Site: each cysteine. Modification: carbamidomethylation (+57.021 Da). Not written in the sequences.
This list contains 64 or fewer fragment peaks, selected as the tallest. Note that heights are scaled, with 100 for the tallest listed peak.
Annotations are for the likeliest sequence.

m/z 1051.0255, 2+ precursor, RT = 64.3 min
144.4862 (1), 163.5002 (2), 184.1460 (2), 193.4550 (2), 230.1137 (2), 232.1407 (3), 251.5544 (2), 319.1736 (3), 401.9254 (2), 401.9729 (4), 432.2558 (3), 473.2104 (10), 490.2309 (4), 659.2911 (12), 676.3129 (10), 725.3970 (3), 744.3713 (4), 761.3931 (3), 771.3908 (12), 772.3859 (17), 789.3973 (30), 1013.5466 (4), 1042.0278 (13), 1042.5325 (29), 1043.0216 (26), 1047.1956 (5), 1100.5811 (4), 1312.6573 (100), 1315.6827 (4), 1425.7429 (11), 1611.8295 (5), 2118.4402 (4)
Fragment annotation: y2 (232.1407), y3 (319.1736), y4 (432.2558), y9 (1013.5466), y10 (1100.5811), y12 (1312.6573), y13 (1425.7429), y14 (1611.8295), b2 (230.1137), b4 (490.2309), b5 (676.3129), b6 (789.3973), b4-NH3 (473.2104), b5-NH3 (659.2911), b6-CH4SO (725.3970), b6-H2O (771.3908), precursor-H2O++ (1042.0278), precursor-H2O++ iso1 (1042.5325)
Likeliest peptide: QTLM[Oxidation]WIPDSFFSSLLSGR (secure)
PTMs: oxidation on M4
Calculated mass: 2100.0350 Da
Mass error: +0.7 ppm
Intensity explained: 77%
Order taken from the database: Q1-T2, L3-M4, P7-D8, F10-L14, G17-R18

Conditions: Species: Homo sapiens. Proteins were subjected to digestion with trypsin. Precursors were fragmented using HCD.